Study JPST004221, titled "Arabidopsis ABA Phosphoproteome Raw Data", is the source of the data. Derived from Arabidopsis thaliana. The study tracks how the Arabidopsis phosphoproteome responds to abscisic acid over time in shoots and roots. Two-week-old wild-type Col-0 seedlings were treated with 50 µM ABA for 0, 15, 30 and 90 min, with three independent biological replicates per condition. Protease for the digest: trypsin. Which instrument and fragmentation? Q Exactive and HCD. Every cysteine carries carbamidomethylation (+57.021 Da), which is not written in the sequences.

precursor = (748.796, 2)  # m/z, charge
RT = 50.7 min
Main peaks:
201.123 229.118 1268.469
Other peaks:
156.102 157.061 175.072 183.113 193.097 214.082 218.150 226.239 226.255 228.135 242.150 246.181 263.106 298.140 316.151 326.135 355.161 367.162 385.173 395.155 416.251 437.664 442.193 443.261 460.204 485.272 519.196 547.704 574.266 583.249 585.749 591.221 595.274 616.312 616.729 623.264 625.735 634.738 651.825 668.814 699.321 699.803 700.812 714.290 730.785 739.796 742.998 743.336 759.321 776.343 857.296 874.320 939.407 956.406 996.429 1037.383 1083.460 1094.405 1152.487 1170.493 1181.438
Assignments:
- y2, 218.150
- y4, 416.251
- y5, 583.249
- y6, 714.290
- y7, 874.320
- y7++, 437.664
- y8, 1037.383
- y8++, 519.196
- y9, 1094.405
- y9++, 547.704
- y10, 1181.438
- y10++, 591.221
- y11, 1268.469
- y11++, 634.738
- b2, 229.118
- b3, 316.151
- b5, 460.204
- b6, 623.264
- y5-H3PO4, 485.272
- y6-H3PO4, 616.312
- y7-H3PO4, 776.343
- y7-NH3, 857.296
- y8-H3PO4, 939.407
- y9-H3PO4, 996.429
- y10-H3PO4, 1083.460
- y11-H3PO4, 1170.493
- y11-H3PO4++, 585.749
- y11-H2O++, 625.735
- b3-H2O, 298.140
- b4-H2O, 385.173
- b5-H2O, 442.193
- a2, 201.123
- a6, 595.274
- precursor-H3PO4++, 699.803
- precursor-H2O++, 739.796
- int(SS-H2O), 157.061
- int(SS), 175.072
- int(SSGY), 395.155
Candidates, best first: {"DISSGYCMS[Phospho]PTAK": "99%"}
Modifications: phosphorylation on S9; Elemental formula: C58H94N15O25PS2; Calculated mass: 1495.5724 Da; Explained intensity: 84%; Measured neutral mass: 1495.577 Da